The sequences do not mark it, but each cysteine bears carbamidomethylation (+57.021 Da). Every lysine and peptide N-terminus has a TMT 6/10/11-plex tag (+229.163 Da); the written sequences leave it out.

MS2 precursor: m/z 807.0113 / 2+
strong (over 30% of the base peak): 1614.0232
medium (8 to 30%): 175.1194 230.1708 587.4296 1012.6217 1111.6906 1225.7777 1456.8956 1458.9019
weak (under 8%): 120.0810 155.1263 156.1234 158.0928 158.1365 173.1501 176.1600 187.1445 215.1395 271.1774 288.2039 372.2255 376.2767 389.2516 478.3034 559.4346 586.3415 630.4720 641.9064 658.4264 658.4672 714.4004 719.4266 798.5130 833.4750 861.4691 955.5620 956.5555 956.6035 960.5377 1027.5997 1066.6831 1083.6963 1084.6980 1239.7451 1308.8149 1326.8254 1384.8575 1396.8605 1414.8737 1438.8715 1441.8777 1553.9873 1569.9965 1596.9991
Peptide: KAPAEGVLTLR
Confidence: 99%
Next best: nothing close
Molecular formula: C67[13C]8H131N17[15N]2O19 | Share of listed intensity explained: 28% | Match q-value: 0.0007 | Source protein: Epidermal growth factor receptor kinase substrate 8-like protein 2 (EPS8L2, Q9H6S3) | Residues: 295-305
Fragment annotation:
175.1194 → y1
288.2039 → y2
389.2516 → y3
658.4264 → y6
955.5620 → y9
587.4296 → b1
658.4672 → b2
478.3034 → b5++
1012.6217 → b6
1111.6906 → b7
158.0928 → y1-NH3
271.1774 → y2-NH3
372.2255 → y3-NH3
559.4346 → a1
630.4720 → a2
1083.6963 → a7
230.1708 → tag ion

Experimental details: The sample comes from Homo sapiens. For digestion, trypsin was used. Instrument: Q Exactive HF-X. Multiply charged fragments may be listed at their singly charged m/z, since the data were charge-deconvoluted.